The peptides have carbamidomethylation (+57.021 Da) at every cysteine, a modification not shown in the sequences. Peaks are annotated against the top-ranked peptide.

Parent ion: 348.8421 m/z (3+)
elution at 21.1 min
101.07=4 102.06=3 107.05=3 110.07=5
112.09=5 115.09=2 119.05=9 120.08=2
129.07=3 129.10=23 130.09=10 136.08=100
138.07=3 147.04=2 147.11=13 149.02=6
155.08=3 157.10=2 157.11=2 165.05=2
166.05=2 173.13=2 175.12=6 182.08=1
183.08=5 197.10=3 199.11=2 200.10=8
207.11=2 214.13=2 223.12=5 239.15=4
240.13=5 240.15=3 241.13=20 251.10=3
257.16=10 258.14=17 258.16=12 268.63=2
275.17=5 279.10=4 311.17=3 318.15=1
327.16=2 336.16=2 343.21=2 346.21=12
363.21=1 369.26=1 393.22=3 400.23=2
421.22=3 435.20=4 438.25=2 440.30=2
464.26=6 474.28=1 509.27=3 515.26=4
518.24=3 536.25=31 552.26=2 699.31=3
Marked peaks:
imm. Q: 101.07
imm. R-NH3: 112.09
y1-H2O: 129.10
y1-NH3: 130.09
imm. Y: 136.08
y1: 147.11
internal-AQ: 200.10
b2-H2O: 240.15
b2-NH3: 241.13
internal-YD-CO: 251.10
y2-H2O: 257.16
y2-NH3: 258.14
b2: 258.16
b4^2: 268.63
y2: 275.17
internal-YD: 279.10
y3: 346.21
a3: 393.22
b3: 421.22
internal-RYD: 435.20
y4: 509.27
b4-H2O: 518.24
b4: 536.25
b5: 699.31
Top candidate: TRYDYAQK (firm, 99%)
Mods: none; Share of listed intensity explained: 72%; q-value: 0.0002; From protein: SynR (synR, Q31KD0); Organism: Synechococcus elongatus; Observed mass: 1043.504 Da; Order not fixed by the main ion series: T1-R2

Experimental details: Organism: Synechococcus elongatus PCC 7942 = FACHB-805. Experimental condition: strain: PCC 7942; material: isolated thylakoid membranes; genotype: wild type; medium: BG11; treatment: growth light (40 µmol photons m-2 s-1); time: 14 days. Enzyme used for proteolysis: trypsin. The peptides were measured on Q Exactive.